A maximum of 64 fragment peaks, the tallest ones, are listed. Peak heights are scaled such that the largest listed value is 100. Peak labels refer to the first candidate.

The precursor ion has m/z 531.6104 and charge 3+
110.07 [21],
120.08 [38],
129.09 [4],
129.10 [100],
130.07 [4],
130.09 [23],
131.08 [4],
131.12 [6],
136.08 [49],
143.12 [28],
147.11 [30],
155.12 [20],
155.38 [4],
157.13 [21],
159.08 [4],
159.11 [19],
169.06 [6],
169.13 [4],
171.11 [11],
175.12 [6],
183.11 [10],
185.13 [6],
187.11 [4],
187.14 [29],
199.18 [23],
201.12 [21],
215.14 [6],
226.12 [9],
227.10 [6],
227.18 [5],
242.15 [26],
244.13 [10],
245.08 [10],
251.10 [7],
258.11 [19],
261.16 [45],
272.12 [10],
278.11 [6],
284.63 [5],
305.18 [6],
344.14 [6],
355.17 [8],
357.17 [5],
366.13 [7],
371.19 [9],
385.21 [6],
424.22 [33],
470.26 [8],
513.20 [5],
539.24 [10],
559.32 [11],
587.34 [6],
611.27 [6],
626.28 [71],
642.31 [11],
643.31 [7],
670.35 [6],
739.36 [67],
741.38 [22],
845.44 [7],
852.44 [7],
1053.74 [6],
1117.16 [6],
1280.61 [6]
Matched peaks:
| m/z | ion |
|---|---|
| 129.10 | y1-H2O+ |
| 130.09 | y1-NH3+ |
| 131.08 | y2++ |
| 136.08 | immonium Y |
| 147.11 | y1+ |
| 183.11 | internal LS-H2O |
| 199.18 | internal IL-CO |
| 201.12 | internal LS |
| 227.18 | internal IL |
| 242.15 | b2+ |
| 244.13 | y2-NH3+ |
| 258.11 | internal QE |
| 261.16 | y2+ |
| 272.12 | internal VDG |
| 278.11 | internal YN |
| 357.17 | internal QEV |
| 366.13 | internal SDY |
| 371.19 | b3+ |
| 385.21 | internal DGVI |
| 424.22 | y3+ |
| 470.26 | b4+ |
| 539.24 | y4+ |
| 626.28 | y5+ |
| 642.31 | b6+ |
| 739.36 | y6+ |
| 741.38 | b7+ |
| 852.44 | y7+ |
Likeliest peptide: IQEVDGVILSDYNK
Est. probability: 0.99
PTMs: none
Monoisotopic mass: 1591.8094 Da
Precursor mass error: +0.0 ppm
Explained intensity: 64%
Cleavages seen: 11 of 13
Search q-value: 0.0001
Residues whose order the peaks leave open: I1-Q2, D5-G6

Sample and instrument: Proteins were digested with trypsin.